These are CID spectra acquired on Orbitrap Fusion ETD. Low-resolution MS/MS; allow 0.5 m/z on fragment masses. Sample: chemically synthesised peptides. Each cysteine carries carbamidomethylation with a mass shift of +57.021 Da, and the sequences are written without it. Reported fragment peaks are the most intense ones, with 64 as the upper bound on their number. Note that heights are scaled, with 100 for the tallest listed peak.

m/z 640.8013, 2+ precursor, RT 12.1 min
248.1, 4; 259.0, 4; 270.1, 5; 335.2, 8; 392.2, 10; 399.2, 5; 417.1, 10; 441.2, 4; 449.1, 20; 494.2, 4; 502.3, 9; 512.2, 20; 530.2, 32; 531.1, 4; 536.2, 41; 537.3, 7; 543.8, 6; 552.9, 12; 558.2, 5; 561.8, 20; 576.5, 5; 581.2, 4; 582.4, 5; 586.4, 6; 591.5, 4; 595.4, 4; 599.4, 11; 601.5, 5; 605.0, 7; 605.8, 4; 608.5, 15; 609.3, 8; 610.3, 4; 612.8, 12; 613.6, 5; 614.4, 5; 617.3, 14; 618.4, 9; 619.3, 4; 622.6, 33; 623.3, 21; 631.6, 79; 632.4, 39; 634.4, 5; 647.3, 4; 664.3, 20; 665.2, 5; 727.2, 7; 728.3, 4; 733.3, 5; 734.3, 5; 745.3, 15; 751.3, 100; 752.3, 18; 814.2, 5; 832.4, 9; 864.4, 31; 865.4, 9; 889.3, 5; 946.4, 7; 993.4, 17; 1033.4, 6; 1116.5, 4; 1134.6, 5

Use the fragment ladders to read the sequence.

The precursor at m/z 640.8013 with charge 2+ has a neutral mass of 1279.588 Da.

y series, C-terminal residue first, counted from water plus a proton (19.018):
y2 248.1: +229.1 = a gap that fits D + N, or K/Q + T (order open)
y3 335.2: +87.1 = S
y4 392.2: +57.0 = G
y5 449.1: +56.9 = G
y6 536.2: +87.1 = S
y7 664.3: +128.1 = K/Q
y8 751.3: +87.0 = S
y9 864.4: +113.1 = L/I
y10 993.4: +129.0 = E
Interval from the last y ion to the full peptide (MH+): 287.2 = a gap that fits M + R, or T + W (order open)

The b ladder begins at 1.007 (a proton) and is read from the N-terminus:
b? 417.1: +416.1 = a gap of unknown composition
b? 530.2: +113.1 = L/I
b? 617.3: +87.1 = S
b? 745.3: +128.0 = K/Q
b? 832.4: +87.1 = S
b? 889.3: +56.9 = G
b? 946.4: +57.1 = G
b? 1033.4: +87.0 = S
b? 1134.6: +101.2 = T
End of the b ladder to MH+ - H2O: 128.0 = K/Q

These singly charged ions give only part of the sequence: [287.2]ELS(K/Q)SGGST(K/Q). Any L could be I.

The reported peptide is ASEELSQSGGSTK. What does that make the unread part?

- ASE: calculated 287.112, observed 287.2
Peptide mass: 1279.589 Da (calculated).

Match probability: 99%
Fragment assignments:
751.3  y8
631.6  precursor-H2O²⁺
536.2  y6
530.2  b5
864.4  y9
664.3  y7
449.1  y5
512.2  b5-H2O
561.8  y11²⁺
752.3  y8 13C
993.4  y10
745.3  b7
617.3  b6
552.9  y11-H2O²⁺
417.1  b4
392.2  y4
832.4  b8
502.3  a5
865.4  y9 13C
335.2  y3
537.3  y6 13C
727.2  b7-H2O
946.4  b10
1033.4  b11
399.2  b4-H2O
270.1  b3-H2O
733.3  y8-H2O
889.3  b9
665.2  y7 13C
814.2  b8-H2O
1134.6  b12
1116.5  b12-H2O
248.1  y2
647.3  y7-NH3
531.1  b5 13C